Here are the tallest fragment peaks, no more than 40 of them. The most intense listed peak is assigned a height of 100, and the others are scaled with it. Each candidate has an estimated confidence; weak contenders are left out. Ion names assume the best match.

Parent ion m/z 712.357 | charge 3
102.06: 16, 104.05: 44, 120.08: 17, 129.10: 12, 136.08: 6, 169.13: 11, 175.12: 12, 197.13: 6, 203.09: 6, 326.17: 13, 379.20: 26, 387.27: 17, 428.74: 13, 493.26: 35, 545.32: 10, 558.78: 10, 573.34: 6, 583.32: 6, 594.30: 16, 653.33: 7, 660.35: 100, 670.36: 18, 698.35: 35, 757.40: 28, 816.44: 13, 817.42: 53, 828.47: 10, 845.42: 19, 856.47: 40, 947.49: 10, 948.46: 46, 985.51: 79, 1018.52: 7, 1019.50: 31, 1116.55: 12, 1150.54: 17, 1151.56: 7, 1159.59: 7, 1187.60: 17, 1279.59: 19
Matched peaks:
175.12: y1
387.27: y3
573.34: y5
670.36: y6
817.42: y7
948.46: y8
1019.50: y9
1150.54: y10
1279.59: y11
545.32: b4
660.35: b5
757.40: b6
379.20: b6++
856.47: b7
428.74: b7++
985.51: b8
493.26: b8++
1116.55: b9
558.78: b9++
1187.60: b10
594.30: b10++
653.33: y6-NH3
828.47: a7
1159.59: a10
169.13: int. PV-CO
197.13: int. PV
203.09: int. MA
326.17: int. LDP
102.06: immonium E
104.05: immonium M
120.08: immonium F
Candidates:
1. RQFLDPVEMAMFN(-nh3)ADVIR	75%

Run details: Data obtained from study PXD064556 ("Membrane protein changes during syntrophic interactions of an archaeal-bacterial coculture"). Species in the dataset: Nitratidesulfovibrio vulgaris str. Hildenborough and Methanococcus maripaludis S2. Sample conditions: treatment: monoculture; material: whole cells; medium: CCMA medium, anaerobic, 37 °C; time: stationary phase. Digestion of the proteins employed trypsin. The peptide ions were fragmented by HCD; the mass spectrometer was Orbitrap Exploris 480.